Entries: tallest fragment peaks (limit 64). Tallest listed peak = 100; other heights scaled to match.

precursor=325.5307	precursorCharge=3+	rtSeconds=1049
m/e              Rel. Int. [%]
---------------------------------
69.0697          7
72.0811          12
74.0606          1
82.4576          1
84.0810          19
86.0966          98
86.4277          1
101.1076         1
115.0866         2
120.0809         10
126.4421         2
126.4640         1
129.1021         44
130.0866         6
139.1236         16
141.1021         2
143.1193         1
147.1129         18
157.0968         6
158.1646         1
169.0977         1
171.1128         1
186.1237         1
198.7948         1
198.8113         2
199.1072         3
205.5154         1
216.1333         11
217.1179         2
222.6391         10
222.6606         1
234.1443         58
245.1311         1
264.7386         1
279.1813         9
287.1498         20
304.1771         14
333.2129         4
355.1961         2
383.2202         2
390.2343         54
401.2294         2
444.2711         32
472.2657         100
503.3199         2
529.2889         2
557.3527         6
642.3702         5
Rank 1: FRPAIGVSK (confidence 0.99)
Modified residues: none; Theoretical neutral mass: 973.5709 Da; Error: -0.6 ppm; Share of listed intensity explained: 88%; Backbone bonds with an ion: 7 of 8; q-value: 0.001; Taxon: Sordaria macrospora; Observed mass: 973.570 Da; Peptide ends: one end was not made by the enzyme; Stretches of unproven order: F1-R2
Interpreted peaks:
m/z 72.0811: V immonium
m/z 74.0606: y1^2
m/z 84.0810: K-NH3 immonium
m/z 86.0966: L/I immonium
m/z 101.1076: K immonium
m/z 120.0809: F immonium
m/z 129.1021: y1-H2O
m/z 130.0866: y1-NH3
m/z 141.1021: internal PA-CO
m/z 143.1193: internal IG-CO
m/z 147.1129: y1
m/z 157.0968: internal GV
m/z 169.0977: internal PA
m/z 171.1128: internal IG
m/z 216.1333: y2-H2O
m/z 217.1179: y2-NH3
m/z 234.1443: y2
m/z 287.1498: b2-NH3
m/z 304.1771: b2
m/z 333.2129: y3
m/z 383.2202: b3-H2O
m/z 390.2343: y4
m/z 401.2294: b3
m/z 444.2711: a4
m/z 472.2657: b4
m/z 503.3199: y5
m/z 642.3702: b6

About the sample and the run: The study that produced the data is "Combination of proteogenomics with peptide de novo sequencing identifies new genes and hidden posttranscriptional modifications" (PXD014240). Source species: Sordaria macrospora. Sample conditions: strain: R19027 (wild type); genotype: wild type; genome: PRJNA391581; material: mycelium; time: 7 days; medium: BMM liquid medium; method: trypsin digestion, pH 8. The sample was digested using trypsin.